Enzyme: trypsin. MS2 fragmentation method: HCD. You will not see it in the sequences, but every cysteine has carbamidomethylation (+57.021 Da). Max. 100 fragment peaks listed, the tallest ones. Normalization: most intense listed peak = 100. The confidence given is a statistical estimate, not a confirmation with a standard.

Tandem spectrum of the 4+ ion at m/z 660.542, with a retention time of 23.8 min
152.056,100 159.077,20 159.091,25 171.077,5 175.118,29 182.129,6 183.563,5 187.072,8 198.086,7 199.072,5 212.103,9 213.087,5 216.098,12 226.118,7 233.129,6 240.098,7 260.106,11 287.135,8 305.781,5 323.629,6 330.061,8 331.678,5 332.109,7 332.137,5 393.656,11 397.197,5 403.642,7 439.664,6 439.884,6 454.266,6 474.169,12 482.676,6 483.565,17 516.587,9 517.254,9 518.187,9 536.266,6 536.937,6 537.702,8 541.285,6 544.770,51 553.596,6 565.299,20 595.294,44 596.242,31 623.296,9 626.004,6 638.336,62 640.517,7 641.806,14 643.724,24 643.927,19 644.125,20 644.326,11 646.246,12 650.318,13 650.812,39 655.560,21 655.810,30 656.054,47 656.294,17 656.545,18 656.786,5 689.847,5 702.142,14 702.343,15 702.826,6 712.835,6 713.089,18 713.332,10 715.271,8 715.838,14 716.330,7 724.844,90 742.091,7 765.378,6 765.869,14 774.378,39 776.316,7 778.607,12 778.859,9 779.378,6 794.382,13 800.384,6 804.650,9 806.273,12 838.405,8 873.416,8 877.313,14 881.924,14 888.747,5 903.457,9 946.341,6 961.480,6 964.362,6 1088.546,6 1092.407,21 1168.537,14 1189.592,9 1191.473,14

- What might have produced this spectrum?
    WSDEQCASQVMQTGQQHPQTHR: very high, 99%

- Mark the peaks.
  724.844 = y12^2, 638.336 = y5, 544.770 = y9^2, 595.294 = y10^2, 650.812 = y11-NH3^2, 774.378 = y13^2, 175.118 = y1, 159.091 = imm(W), 1092.407 = b9, 159.077 = int AS, 483.565 = y12^3, 765.869 = y13-NH3^2, 877.313 = b7, 715.838 = y12-H2O^2, 1191.473 = b10, 881.924 = y15^2, 650.318 = y11-H2O^2, 806.273 = b6, 646.246 = b5, 216.098 = int SQ, 260.106 = int MQ, 903.457 = y7, 1189.592 = y10, 516.587 = y13^3, 518.187 = b4, 287.135 = int ASQ, 873.416 = y15-NH3^2, 838.405 = y14^2, 226.118 = int PQ, 716.330 = y12-NH3^2, 198.086 = int SQ-H2O, 332.109 = int SDE, 765.378 = y13-H2O^2, 946.341 = b8-H2O, 439.884 = y11^3, 541.285 = y4, 397.197 = y10^3

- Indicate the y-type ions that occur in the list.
  y1, y4, y5, y7, y9, y10, y11, y12, y13, y14 and y15.

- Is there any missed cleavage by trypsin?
  Count: 0.

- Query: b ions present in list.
  b4, b5, b6, b7, b9 and b10.